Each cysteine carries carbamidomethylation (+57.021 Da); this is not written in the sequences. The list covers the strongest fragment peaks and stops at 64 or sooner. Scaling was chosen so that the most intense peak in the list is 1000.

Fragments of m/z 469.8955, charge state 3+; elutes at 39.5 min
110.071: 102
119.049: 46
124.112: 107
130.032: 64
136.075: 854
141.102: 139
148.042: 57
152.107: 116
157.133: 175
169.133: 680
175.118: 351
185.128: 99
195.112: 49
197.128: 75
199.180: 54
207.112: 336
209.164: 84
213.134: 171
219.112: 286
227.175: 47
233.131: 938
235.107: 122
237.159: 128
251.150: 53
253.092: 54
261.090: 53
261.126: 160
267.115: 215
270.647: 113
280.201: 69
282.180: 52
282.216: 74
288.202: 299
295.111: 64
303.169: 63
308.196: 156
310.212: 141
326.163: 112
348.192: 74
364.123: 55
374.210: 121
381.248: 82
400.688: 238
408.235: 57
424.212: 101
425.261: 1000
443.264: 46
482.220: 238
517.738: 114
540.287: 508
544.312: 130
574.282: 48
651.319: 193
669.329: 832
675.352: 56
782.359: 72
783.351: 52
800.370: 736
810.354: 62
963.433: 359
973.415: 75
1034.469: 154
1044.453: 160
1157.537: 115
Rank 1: M[Oxidation]ILAYMEDHLR (confidence 99%)
Molecular formula: C61H98N16O18S2; Theoretical neutral mass: 1406.6686 Da; Matched intensity: 77%; Protein: Receptor-type tyrosine-protein phosphatase-like N (PTPRN, Q16849); Residues: 694-704; Species: Homo sapiens; Residues the ladder does not order: M1-I2
Interpreted peaks: 425.261: y3; 233.131: a2; 136.075: imm. Y; 669.329: y5; 800.370: y6; 540.287: y4; 963.433: y7; 175.118: y1; 207.112: int. AY-CO; 288.202: y2; 400.688: y6++; 482.220: y7++; 267.115: int. YM-CO; 651.319: y5-H2O; 157.133: int. LA-CO; 213.134: y3++; 261.126: b2; 1034.469: y8; 310.212: b3-CH4SO; 544.312: b5-CH4SO; 235.107: int. AY; 374.210: b3; 517.738: y8++; 270.647: y4++; 326.163: y5-H2O++; 110.071: imm. H; 185.128: int. LA; 381.248: b4-CH4SO; 197.128: b2-CH4SO; 348.192: int. LAY; 782.359: y6-H2O; 295.111: int. YM; 408.235: y3-NH3; 675.352: b6-CH4SO; 253.092: int. DH; 199.180: int. IL-CO; 251.150: int. HL; 261.090: int. ME; 574.282: y9++; 227.175: int. IL

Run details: The sample was prepared from Homo sapiens. Fragmentation type: HCD.